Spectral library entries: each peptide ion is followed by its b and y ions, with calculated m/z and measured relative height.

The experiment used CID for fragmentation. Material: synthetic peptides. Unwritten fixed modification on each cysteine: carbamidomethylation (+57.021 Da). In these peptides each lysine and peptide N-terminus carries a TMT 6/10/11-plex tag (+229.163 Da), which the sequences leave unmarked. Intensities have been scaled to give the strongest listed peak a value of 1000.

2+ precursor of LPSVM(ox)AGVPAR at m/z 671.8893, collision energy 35
343.209; 730 = y3
440.307; 10 = b2
442.277; 20 = y4
499.299; 30 = y5
527.339; 30 = b3
570.336; 50 = y6
626.407; 90 = b4
717.371; 40 = y7
773.443; 20 = b5
816.440; 10 = y8
844.480; 20 = b6
901.501; 30 = b7
903.472; 20 = y9
1000.524; 1000 = y10
1168.660; 30 = b10

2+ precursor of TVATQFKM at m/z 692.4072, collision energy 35
331.218; 320 = b1
391.725; 20 = y4²⁺
430.286; 380 = b2
501.323; 330 = b3
507.316; 260 = y2
527.302; 50 = y7²⁺
602.371; 220 = b4
617.882; 1000 = b7²⁺
654.385; 390 = y3
730.430; 230 = b5
782.443; 250 = y4
877.498; 200 = b6
883.491; 530 = y5
954.528; 720 = y6
1053.596; 440 = y7

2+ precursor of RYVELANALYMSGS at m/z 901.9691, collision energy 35
381.144; 20 = y4
386.271; 20 = b1
538.309; 160 = b7²⁺
544.207; 40 = y5
549.335; 20 = b2
573.827; 430 = b8²⁺
630.369; 530 = b9²⁺
648.403; 40 = b3
657.291; 10 = y6
711.901; 1000 = b10²⁺
728.328; 20 = y7
777.446; 600 = b4
820.937; 440 = b12²⁺
842.371; 40 = y8
849.448; 480 = b13²⁺
890.530; 40 = b5
961.567; 110 = b6
1075.610; 90 = b7
1146.647; 160 = b8
1259.731; 320 = b9
1422.794; 140 = b10
1553.835; 30 = b11

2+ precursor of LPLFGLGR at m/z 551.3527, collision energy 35
175.119; 20 = y1
343.254; 440 = b1
380.229; 10 = y7²⁺
402.246; 20 = y4
440.307; 20 = b2
662.398; 20 = y6
700.460; 50 = b4
757.481; 100 = b5
759.451; 1000 = y7
870.565; 90 = b6
927.586; 50 = b7

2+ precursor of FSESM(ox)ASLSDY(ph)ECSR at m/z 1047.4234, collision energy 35
377.239; 180 = b1
422.182; 130 = y3
464.271; 110 = b2
551.224; 70 = y4
593.313; 400 = b3
680.345; 180 = b4
707.754; 110 = y11²⁺
751.270; 10 = y12²⁺
794.254; 1000 = y5
815.792; 20 = y13²⁺
827.381; 190 = b5
859.308; 20 = y14²⁺
898.418; 240 = b6
909.281; 170 = y6
985.450; 330 = b7
996.313; 560 = y7
1098.534; 250 = b8
1109.397; 220 = y8
1185.566; 100 = b9
1196.429; 410 = y9
1267.466; 230 = y10
1300.593; 580 = b10
1414.501; 80 = y11
1501.533; 200 = y12
1543.623; 40 = b11
1630.576; 20 = y13
1672.665; 60 = b12
1717.608; 110 = y14
1832.696; 10 = b13
1919.728; 20 = b14

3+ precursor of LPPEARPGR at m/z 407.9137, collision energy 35
175.119; 70 = y1
278.669; 1000 = y5²⁺
329.193; 130 = y3
343.254; 160 = b1
391.717; 90 = y7²⁺
440.307; 210 = b2
447.274; 50 = b6²⁺
485.294; 40 = y4
495.800; 10 = b7²⁺
524.311; 80 = b8²⁺
556.331; 10 = y5
666.402; 250 = b4